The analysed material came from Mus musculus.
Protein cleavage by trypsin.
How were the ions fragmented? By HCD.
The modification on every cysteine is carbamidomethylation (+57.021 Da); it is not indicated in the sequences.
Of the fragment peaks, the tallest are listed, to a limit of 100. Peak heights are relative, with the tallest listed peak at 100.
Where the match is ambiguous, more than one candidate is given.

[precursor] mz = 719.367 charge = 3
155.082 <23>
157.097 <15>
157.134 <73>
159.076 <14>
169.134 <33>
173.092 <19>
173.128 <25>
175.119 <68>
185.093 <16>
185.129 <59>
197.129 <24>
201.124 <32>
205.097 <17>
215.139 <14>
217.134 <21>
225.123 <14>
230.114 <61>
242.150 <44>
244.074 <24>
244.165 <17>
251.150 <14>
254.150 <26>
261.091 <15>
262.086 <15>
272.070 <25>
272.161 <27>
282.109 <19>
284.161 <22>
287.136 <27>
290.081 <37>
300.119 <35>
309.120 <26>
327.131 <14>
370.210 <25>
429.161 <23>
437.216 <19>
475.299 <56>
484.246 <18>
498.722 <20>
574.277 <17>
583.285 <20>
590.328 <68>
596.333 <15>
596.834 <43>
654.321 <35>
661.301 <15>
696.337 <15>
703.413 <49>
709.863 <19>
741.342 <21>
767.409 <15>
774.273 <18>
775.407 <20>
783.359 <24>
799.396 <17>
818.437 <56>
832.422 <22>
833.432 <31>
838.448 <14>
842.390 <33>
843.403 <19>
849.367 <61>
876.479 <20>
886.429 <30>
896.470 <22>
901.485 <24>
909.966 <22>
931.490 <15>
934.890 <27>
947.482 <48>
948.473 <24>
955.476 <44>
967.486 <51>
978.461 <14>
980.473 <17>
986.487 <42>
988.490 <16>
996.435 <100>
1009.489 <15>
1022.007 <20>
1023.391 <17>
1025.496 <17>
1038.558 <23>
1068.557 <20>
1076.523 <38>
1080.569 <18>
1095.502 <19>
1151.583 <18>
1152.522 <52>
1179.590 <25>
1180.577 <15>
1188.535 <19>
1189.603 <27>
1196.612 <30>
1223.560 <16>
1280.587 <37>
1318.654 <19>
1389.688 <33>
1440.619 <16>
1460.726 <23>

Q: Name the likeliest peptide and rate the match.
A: LASLSSHAAELEEDLDTARK (prob. 99%)

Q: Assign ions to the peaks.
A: 475.299: y4, 590.328: y5 +D, 703.413: y6 +L, 818.437: y7 +D, 947.482: y8 +E, 1076.523: y9 +E, 1189.603: y10 +L, 1318.654: y11 +E, 1389.688: y12 +A, 1460.726: y13 +A, 799.396: y14^2 +H, 886.429: y16^2 +SS, 986.487: y18^2 +SL, 1022.007: y19^2 +A, 185.129: b2 +LA, 272.161: b3 +S, 767.409: b8, 838.448: b9 +A, 967.486: b10 +E, 484.246: b10^2, 1080.569: b11 +L, 254.150: b3-H2O, 157.134: a2, 244.165: a3
Apparently also in the isolation window: ECPSDECGAGVFMGSHFDR (3+, m/z 719.95): 175.119: y1, 290.081: b2, 437.216: y3, 574.277: y4, 849.367: y7, 996.435: y8, 1095.502: y9, 1152.522: y10, 1223.560: y11, 1280.587: y12, 1440.619: y13